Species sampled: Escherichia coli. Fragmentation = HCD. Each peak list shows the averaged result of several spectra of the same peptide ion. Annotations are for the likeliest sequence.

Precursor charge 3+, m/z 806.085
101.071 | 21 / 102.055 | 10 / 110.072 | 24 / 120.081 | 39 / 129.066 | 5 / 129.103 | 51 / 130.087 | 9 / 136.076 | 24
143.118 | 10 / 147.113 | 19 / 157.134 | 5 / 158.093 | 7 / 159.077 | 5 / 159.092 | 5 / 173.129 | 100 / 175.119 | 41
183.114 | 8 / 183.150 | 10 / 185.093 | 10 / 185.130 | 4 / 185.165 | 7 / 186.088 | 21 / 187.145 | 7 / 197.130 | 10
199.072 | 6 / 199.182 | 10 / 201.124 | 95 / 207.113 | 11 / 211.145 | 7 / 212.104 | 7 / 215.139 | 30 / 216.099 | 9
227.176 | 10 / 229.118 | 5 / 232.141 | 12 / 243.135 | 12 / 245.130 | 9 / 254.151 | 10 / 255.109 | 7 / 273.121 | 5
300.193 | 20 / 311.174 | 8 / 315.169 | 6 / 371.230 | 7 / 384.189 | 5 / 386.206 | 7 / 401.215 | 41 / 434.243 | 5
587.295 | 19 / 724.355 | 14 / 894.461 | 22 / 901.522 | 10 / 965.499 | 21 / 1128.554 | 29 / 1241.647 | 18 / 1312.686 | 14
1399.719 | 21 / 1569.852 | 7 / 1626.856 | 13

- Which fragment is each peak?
  y1 at 175.119, y3 at 401.215, y4 at 587.295, y5 at 724.355, y7 at 894.461, y8 at 965.499, y9 at 1128.554, y10 at 1241.647, y11 at 1312.686, y12 at 1399.719, y15 at 1626.856, b2 at 201.124, b3 at 300.193, b4 at 371.230, y1-NH3 at 158.093, y3-NH3 at 384.189, b2-H2O at 183.114, a2 at 173.129, int. AG at 129.066, int. AL-CO at 157.134, int. SA at 159.077, int. AL at 185.130, int. GQ at 186.088, int. QS at 216.099, int. GQS-H2O at 255.109, int. GQS at 273.121, int. GGLS at 315.169, immonium Q at 101.071, immonium E at 102.055, immonium H at 110.072, immonium F at 120.081, immonium Y at 136.076, immonium W at 159.092

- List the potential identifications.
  {"TVVAGQSFGGLSALYAGLHWPER": "99%"}

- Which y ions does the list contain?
  y1, y3, y4, y5, y7, y8, y9, y10, y11, y12 and y15.